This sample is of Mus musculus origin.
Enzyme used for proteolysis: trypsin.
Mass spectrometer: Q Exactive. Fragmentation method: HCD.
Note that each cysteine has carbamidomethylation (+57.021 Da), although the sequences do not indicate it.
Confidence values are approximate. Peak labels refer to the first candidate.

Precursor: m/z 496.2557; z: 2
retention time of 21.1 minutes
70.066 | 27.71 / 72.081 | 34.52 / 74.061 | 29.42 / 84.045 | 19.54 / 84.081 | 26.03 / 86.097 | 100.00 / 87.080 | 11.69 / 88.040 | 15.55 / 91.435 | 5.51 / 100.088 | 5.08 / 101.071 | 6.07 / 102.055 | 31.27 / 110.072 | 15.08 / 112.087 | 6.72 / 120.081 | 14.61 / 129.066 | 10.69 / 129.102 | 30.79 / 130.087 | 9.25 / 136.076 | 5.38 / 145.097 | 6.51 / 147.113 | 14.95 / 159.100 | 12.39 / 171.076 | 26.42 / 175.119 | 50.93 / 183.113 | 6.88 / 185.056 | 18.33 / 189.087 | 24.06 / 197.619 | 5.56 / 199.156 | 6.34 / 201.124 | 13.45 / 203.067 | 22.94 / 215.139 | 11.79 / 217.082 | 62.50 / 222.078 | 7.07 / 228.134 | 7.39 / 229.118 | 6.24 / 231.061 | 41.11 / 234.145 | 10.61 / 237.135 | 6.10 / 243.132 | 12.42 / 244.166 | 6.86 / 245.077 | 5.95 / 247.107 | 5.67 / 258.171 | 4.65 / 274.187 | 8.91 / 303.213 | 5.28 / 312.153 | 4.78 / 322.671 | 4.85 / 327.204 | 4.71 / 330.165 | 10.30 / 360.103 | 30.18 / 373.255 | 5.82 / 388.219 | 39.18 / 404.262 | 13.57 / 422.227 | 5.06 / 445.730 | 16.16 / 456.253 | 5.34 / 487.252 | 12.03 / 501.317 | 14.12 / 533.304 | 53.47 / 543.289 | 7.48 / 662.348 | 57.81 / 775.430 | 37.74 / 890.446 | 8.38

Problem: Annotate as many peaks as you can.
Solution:
175.119	y1 +R
303.213	y2 +K
404.262	y3 +T
533.304	y4 +E
662.348	y5 +E
775.430	y6 +L
388.219	y6++
445.730	y7++ +D
217.082	b2 +TD
330.165	b3 +L
322.671	y5-H2O++
312.153	b3-H2O
74.061	a1
189.087	a2
487.252	precursor-H2O++
201.124	internal DL-CO
215.139	internal LE-CO
229.118	internal DL
243.132	internal LE
84.045	immonium E-H2O
84.081	immonium K-NH3
86.097	immonium L/I
88.040	immonium D
102.055	immonium E
112.087	immonium R-NH3

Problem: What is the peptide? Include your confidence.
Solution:
1. TDLEETKR [0.99]

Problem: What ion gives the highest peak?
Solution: The peak at m/z 86.097 is immonium L/I: the immonium ion of leucine or isoleucine.

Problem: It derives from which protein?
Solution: AP-2 complex subunit alpha-2 (Ap2a2, P17427), residues 625 to 632.